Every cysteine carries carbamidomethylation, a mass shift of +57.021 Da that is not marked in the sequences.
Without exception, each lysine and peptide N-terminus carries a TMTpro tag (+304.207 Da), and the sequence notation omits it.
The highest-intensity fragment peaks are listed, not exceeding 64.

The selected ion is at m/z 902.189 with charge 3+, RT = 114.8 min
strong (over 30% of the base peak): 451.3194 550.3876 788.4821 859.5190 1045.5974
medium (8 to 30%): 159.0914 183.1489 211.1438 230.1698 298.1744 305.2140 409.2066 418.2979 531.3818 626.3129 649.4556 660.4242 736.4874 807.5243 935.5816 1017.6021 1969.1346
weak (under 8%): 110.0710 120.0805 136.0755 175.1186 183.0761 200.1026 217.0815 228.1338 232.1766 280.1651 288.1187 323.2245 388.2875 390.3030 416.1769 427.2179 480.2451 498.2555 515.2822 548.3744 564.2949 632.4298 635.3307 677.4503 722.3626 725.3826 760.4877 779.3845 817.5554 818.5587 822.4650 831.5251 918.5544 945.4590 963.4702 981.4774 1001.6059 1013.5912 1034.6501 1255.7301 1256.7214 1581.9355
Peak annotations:
mz,ion
451.32,y1
550.39,y2
649.46,y3
736.49,y4
807.52,y5
935.58,y6
1034.65,y7
418.30,b1
531.38,b2
660.42,b3
788.48,b4
859.52,b5
1045.60,b6
1255.73,b8
918.55,y6-NH3
390.30,a1
632.43,a3
760.49,a4
831.53,a5
1017.60,a6
183.15,int(PL-CO)
200.10,int(QA)
211.14,int(PL)
217.08,int(SE)
228.13,int(QV)
280.17,int(PLS-H2O)
288.12,int(SEA)
298.17,int(PLS)
416.18,int(SEAQ)
427.22,int(PLSE)
498.26,int(PLSEA)
626.31,int(PLSEAQ)
159.09,immonium W
305.21,intact tag
Assignment: LLEQAWPLSEAQVQASVVK (confidence 99%)
PTMs: only the fixed ones | Molecular formula: C111[13C]14H204N26[15N]4O35 | Calculated mass: 2703.5456 Da | Bonds covered: 14 of 18 | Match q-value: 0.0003 | Measured neutral mass: 2703.545 Da | Residues whose order the peaks leave open: P7-L8, S9-Q12

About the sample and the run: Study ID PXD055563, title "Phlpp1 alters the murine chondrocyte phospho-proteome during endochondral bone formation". Source organism: Mus musculus. The sample: material: chondrocytes; extract: total protein (unenriched); fraction: 01. Digestion: trypsin. Recorded on Orbitrap Fusion Lumos.